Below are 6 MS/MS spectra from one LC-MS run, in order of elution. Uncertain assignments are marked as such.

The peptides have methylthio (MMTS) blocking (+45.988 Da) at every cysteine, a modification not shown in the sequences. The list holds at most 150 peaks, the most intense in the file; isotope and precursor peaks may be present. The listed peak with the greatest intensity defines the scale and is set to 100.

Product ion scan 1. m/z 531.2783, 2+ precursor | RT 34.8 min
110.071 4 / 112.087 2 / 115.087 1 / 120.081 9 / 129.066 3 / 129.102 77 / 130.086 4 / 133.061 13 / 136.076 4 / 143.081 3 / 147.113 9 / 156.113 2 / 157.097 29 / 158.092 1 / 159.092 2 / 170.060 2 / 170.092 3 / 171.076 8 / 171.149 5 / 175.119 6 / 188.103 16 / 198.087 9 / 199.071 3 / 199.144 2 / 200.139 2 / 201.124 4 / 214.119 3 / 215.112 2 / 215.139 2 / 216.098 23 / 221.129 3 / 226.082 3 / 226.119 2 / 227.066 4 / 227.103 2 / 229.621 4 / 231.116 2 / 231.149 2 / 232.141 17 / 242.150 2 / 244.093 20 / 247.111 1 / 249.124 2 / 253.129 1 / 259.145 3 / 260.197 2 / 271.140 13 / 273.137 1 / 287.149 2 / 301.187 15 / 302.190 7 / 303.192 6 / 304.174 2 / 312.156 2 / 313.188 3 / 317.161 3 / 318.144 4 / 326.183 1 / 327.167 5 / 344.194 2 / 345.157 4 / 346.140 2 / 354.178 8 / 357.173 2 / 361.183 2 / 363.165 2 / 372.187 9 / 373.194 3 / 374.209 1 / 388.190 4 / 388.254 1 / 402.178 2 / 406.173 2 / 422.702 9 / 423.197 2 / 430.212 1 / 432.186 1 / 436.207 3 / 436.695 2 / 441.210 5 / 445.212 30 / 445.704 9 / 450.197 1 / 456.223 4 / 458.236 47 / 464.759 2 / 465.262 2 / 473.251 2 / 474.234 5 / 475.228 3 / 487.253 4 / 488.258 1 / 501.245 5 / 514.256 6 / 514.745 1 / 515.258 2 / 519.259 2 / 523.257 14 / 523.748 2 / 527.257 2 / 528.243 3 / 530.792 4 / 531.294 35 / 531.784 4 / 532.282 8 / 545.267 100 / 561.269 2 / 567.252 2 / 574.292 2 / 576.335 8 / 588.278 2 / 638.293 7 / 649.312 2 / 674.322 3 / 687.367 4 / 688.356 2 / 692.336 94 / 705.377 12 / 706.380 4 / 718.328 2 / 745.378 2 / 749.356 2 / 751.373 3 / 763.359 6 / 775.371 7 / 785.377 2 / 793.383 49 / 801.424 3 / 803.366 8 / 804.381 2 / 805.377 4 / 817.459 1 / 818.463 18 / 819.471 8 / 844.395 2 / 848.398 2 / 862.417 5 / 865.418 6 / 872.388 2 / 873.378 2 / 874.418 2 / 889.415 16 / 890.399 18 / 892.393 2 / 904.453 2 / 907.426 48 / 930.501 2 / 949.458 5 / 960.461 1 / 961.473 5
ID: DQLESTQLK (prob. 90%)
Peaks accounted for:
129.10	y1-H2O
130.09	y1-NH3
147.11	y1
216.10	a2
226.08	b2-H2O
227.07	b2-NH3
244.09	b2
260.20	y2
357.17	b3
388.25	y3
464.76	y8-H2O²⁺
465.26	y8-H2O²⁺+i
576.34	y5
687.37	y6-H2O
688.36	y6-NH3
705.38	y6
706.38	y6+i
818.46	y7
819.47	y7+i
Likely co-fragmented peptide: GVNTFSPEGR [z=2] - b2 157.10, y1 175.12, y2 232.14, b3 271.14, y3 361.18, b4 372.19, y4 458.24, b5 519.26, y5 545.27, y6 692.34, y7 793.38, y8 907.43

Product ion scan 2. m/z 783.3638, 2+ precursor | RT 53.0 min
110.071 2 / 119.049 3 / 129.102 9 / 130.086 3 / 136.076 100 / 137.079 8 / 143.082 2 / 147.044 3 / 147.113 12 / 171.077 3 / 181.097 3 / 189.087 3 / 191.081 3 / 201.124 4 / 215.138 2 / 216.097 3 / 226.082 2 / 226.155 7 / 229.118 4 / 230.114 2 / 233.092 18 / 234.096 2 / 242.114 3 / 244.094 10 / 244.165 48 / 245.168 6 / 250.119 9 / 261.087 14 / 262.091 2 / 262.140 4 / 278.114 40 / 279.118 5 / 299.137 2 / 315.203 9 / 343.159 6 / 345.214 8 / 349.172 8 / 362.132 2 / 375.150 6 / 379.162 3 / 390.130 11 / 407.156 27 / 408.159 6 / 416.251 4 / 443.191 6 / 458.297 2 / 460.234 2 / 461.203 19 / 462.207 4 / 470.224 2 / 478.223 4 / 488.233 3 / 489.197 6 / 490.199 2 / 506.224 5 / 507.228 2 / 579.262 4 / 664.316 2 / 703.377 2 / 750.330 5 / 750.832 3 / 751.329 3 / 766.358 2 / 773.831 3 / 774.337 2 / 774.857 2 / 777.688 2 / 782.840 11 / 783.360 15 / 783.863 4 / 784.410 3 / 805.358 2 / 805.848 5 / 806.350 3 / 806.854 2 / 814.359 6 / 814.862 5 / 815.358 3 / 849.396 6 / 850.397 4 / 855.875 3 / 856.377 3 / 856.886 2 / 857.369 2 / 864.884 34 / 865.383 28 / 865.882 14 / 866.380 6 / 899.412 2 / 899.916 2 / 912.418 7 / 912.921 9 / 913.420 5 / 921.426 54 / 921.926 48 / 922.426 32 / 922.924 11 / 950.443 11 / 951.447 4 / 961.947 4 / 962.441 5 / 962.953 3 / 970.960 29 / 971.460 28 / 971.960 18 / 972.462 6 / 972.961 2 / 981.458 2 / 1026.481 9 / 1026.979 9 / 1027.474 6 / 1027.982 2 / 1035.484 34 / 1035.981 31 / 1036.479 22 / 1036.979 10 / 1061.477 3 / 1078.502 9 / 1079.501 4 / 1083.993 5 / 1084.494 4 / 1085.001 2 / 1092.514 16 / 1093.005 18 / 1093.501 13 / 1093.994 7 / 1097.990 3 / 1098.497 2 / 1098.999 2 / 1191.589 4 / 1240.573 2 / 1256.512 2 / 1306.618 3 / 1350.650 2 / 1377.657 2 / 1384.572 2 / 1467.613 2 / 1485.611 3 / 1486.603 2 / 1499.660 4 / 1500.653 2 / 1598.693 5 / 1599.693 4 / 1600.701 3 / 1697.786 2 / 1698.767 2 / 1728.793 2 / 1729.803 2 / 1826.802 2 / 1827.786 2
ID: TSADLQTNACVTPAK (prob. 70%) / TSADLQTNACVTAPK (prob. 15%)
These differ by one swap of neighbours.
Peaks accounted for (best match):
129.10	y1-H2O
130.09	y1-NH3
147.11	y1
171.08	b2-H2O
189.09	b2
201.12	y2-NH3
242.11	b3-H2O
315.20	y3
375.15	b4
416.25	y4
470.22	b5-H2O
488.23	b5
664.32	y6
774.86	precursor-NH3²⁺
814.36	b8-NH3
815.36	b8-NH3+i
849.40	y8
850.40	y8+i
950.44	y9
951.45	y9+i
1061.48	y10-NH3
1078.50	y10
1079.50	y10+i
1191.59	y11
1306.62	y12
1377.66	y13

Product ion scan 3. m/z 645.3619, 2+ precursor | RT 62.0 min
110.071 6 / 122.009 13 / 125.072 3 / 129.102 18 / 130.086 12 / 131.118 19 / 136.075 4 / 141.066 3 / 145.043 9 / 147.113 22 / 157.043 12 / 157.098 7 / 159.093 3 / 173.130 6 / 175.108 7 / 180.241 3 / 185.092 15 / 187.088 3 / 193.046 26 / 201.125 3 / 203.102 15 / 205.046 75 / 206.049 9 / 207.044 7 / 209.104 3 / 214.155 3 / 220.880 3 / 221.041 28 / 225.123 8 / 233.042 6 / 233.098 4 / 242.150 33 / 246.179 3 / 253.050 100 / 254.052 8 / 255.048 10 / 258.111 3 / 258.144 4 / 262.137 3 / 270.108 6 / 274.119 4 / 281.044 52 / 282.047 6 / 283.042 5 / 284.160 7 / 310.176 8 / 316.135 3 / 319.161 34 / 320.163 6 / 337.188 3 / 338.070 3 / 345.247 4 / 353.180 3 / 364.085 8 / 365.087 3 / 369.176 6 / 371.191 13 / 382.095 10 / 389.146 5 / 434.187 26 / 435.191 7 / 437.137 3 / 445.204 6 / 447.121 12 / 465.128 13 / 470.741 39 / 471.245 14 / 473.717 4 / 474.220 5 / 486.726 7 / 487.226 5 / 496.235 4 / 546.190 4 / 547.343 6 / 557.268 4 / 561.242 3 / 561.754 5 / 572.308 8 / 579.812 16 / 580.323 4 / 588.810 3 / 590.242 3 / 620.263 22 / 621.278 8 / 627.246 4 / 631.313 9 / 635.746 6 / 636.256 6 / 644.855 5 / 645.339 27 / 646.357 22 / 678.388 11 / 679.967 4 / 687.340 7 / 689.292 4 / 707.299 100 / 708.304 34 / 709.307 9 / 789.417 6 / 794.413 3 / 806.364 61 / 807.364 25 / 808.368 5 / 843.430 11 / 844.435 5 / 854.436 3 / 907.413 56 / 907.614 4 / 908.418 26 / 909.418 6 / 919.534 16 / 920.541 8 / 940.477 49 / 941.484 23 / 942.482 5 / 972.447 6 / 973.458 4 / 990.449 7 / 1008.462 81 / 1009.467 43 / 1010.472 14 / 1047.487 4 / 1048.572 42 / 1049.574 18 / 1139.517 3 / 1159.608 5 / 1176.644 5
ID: IQELQMTTVVK (prob. 99%)
Peaks accounted for:
129.10	y1-H2O
130.09	y1-NH3
147.11	y1
214.16	a2
225.12	b2-NH3
242.15	b2
246.18	y2
345.25	y3
353.18	b3-H2O
371.19	b3
547.34	y5
579.81	y10-H2O²⁺
588.81	y10²⁺
678.39	y6
789.42	y7-NH3
919.53	y8
920.54	y8+i
1048.57	y9
1049.57	y9+i
1159.61	y10-NH3
1176.64	y10
Likely co-fragmented peptide: ACEPGVDYVYK [z=2] - b2 221.04, y2 310.18, y4 572.31, y5 687.34, y7 843.43, y8 940.48

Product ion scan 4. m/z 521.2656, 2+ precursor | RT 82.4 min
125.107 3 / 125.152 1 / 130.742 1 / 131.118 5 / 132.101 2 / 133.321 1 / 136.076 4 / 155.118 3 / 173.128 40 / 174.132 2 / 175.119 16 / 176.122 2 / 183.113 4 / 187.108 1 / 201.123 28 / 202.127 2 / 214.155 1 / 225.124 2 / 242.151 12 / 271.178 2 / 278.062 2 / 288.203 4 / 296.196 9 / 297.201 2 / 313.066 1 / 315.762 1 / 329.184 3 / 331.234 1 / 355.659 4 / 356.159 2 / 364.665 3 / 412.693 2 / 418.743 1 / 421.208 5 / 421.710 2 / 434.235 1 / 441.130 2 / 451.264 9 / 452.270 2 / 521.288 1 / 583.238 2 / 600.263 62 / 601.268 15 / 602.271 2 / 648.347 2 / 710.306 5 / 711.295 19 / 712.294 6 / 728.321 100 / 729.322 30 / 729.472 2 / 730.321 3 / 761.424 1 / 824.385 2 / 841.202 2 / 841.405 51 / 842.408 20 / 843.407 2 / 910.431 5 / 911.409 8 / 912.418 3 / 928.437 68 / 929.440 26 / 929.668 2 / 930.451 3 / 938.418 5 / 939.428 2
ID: LSIQCYLR (prob. 99%)
Peaks accounted for:
136.08	immonium Y
173.13	a2
174.13	a2+i
175.12	y1
176.12	y1+i
183.11	b2-H2O
201.12	b2
202.13	b2+i
214.16	IQ-CO internal
242.15	IQ internal
271.18	y2-NH3
278.06	QC internal
288.20	y2
296.20	b3-H2O
297.20	b3-H2O+i
313.07	CY internal
329.18	SIQ internal
364.67	y5²⁺
412.69	y6-NH3²⁺
421.21	y6²⁺
421.71	y6²⁺+i
434.24	y3-NH3
451.26	y3
452.27	y3+i
583.24	y4-NH3
600.26	y4
601.27	y4+i
602.27	y4+2i
711.30	y5-NH3
712.29	y5-NH3+i
728.32	y5
729.32	y5+i
730.32	y5+2i
824.39	y6-NH3
841.41	y6
842.41	y6+i
843.41	y6+2i
910.43	y7-H2O
911.41	y7-NH3
912.42	y7-NH3+i
928.44	y7
929.44	y7+i
930.45	y7+2i

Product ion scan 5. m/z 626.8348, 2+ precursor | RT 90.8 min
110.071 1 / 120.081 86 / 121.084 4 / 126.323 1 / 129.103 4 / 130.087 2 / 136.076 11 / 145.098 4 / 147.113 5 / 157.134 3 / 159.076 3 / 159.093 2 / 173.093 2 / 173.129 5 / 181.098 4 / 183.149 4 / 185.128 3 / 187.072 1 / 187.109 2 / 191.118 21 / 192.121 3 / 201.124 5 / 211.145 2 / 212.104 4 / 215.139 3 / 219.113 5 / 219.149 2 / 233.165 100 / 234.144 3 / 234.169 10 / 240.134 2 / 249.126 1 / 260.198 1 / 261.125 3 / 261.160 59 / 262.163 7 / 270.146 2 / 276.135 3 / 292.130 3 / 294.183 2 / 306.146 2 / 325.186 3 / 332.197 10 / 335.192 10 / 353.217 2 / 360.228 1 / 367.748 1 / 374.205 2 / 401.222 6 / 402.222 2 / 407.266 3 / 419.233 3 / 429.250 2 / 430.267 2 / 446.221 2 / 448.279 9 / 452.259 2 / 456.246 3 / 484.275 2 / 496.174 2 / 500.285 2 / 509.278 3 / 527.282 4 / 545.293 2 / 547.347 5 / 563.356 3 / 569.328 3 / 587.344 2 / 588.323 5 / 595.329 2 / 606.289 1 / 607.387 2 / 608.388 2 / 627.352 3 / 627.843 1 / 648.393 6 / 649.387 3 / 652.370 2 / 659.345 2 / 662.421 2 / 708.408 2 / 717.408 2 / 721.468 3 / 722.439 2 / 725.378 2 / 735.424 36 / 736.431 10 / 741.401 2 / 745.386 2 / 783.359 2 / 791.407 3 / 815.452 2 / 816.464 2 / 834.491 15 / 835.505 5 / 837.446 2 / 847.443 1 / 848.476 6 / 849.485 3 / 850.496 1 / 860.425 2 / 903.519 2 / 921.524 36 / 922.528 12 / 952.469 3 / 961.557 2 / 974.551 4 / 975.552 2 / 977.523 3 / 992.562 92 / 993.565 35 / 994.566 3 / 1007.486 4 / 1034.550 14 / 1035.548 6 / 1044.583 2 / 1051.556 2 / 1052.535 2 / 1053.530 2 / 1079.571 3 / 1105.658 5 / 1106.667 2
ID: AFGEDAVGVIFK (prob. 99%)
Peaks accounted for:
120.08	immonium F
121.08	immonium F+i
129.10	y1-H2O
130.09	y1-NH3
147.11	y1
191.12	a2
192.12	a2+i
219.11	b2
276.14	b3
294.18	y2
360.23	VIF internal
407.27	y3
563.36	y5
662.42	y6
977.52	y9
1034.55	y10
1035.55	y10+i
Likely co-fragmented peptide: FLASVSTVLTSK [z=2] - y2 234.14, b2 261.16, b3 332.20, y3 335.19, y4 448.28, y5 547.35, y6 648.39, y7 735.42, y8 834.49, y9 921.52, y10 992.56

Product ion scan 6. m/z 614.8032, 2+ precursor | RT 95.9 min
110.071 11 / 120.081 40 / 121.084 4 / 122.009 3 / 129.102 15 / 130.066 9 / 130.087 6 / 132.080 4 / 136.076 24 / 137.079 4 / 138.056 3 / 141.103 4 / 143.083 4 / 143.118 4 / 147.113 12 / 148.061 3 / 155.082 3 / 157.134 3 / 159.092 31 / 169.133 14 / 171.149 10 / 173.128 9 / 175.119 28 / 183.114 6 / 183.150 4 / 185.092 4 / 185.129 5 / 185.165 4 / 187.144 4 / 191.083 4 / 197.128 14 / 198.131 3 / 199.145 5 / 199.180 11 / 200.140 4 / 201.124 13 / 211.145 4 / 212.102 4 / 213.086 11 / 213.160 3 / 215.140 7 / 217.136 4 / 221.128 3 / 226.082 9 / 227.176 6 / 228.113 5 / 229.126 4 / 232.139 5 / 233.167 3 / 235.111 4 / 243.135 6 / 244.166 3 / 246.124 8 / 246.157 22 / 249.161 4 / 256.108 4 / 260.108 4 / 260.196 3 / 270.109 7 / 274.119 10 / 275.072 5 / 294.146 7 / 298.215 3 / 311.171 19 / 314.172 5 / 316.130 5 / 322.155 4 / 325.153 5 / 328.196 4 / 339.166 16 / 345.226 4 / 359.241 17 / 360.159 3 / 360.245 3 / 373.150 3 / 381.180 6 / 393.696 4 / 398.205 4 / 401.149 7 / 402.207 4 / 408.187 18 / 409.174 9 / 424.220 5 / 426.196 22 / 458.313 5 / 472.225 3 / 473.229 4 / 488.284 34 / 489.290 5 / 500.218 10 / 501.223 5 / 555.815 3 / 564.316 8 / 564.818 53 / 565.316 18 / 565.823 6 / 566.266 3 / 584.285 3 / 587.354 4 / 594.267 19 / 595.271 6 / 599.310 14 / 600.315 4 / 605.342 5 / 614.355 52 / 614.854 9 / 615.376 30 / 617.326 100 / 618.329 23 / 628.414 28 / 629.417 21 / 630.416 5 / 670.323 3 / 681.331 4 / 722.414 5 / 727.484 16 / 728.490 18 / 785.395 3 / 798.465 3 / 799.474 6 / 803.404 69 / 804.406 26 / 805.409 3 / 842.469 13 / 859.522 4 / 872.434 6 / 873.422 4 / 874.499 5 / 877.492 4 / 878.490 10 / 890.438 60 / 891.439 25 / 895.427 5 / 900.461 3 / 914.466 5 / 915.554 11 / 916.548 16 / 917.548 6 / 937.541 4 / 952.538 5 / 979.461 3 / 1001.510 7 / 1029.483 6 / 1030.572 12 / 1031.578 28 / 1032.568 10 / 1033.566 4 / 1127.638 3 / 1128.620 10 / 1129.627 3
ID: [Gln->pyro-Glu]-QNLSWEEIAR (prob. 99%)
Peaks accounted for:
157.13	IA-CO internal
159.09	immonium W
173.13	LS-CO internal
175.12	y1
183.11	LS-H2O internal
185.13	IA internal
201.12	LS internal
215.14	EI-CO internal
226.08	b2
229.13	y2-NH3
243.14	EI internal
246.12	SW-CO internal
246.16	y2
256.11	SW-H2O internal
274.12	SW internal
311.17	a3
314.17	EIA internal
316.13	WE internal
339.17	b3
359.24	y3
360.25	y3+i
393.70	y6-NH3²⁺
398.21	a4
402.21	y6²⁺
408.19	b4-H2O
409.17	b4-NH3
426.20	b4
488.28	y4
489.29	y4+i
594.27	b5-H2O
595.27	b5-H2O+i
599.31	y5-H2O
600.32	y5-H2O+i
617.33	y5
618.33	y5+i
785.40	y6-H2O
803.40	y6
804.41	y6+i
805.41	y6+2i
872.43	y7-H2O
890.44	y7
891.44	y7+i
Likely co-fragmented peptide: VPDGMVGLIIGR [z=2] - b2 197.13, y2 232.14, y3 345.23, y4 458.31, b5 500.22, y6 628.41, y7 727.48, y10 1030.57

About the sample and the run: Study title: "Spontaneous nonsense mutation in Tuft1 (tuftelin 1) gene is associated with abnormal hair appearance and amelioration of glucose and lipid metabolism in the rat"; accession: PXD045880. Organism of origin: Rattus norvegicus. The sample: strain: BXH6 recombinant inbred; material: liver; genotype: wild type. The protein sample was treated with trypsin for digestion. Instrument: Orbitrap Exploris 480, HCD.